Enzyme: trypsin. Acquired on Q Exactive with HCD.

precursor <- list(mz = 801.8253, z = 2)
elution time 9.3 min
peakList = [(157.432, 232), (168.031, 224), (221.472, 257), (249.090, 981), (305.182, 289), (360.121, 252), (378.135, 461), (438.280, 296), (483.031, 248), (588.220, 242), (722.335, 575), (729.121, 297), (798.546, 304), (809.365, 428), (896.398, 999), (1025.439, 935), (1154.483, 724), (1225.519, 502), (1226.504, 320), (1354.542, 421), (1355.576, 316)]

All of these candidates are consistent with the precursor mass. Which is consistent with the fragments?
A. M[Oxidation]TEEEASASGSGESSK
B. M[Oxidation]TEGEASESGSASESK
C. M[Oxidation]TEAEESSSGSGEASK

M[Oxidation]TEAEESSSGSGEASK, candidate C.

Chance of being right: 0.99
Fragment annotation: b2 249.09, y3 305.18, b3-H2O 360.12, b3 378.14, y8 722.34, y9 809.37, y10 896.40, y11 1025.44, y12 1154.48, y13 1225.52